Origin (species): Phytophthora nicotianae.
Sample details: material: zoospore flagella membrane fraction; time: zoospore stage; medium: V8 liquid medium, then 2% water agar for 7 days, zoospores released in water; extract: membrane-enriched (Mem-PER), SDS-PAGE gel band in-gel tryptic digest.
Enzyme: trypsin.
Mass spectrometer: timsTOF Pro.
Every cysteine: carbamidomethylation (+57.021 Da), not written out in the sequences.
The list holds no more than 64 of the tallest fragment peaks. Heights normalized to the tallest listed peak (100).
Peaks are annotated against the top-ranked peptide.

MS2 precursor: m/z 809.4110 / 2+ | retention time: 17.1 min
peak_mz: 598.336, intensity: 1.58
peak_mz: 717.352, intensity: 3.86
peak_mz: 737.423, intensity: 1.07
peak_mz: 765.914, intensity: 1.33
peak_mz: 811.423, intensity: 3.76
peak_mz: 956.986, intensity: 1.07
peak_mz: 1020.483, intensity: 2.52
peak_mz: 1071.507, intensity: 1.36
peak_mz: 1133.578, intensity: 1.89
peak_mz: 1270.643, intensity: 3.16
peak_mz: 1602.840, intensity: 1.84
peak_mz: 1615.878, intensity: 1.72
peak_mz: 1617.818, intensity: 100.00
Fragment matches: y9 = 1020.483; y10 +I = 1133.578; y11 +H = 1270.643; y12^2 +Y = 717.352; b5 = 598.336; b9 = 1071.507; precursor = 1617.818
Likeliest peptide: AIYHITQDETIQ(+0.98)GK (fair); or AIYHITQ(+0.98)DETIQGK (speculative)
Precursor neutral mass: 1616.807 Da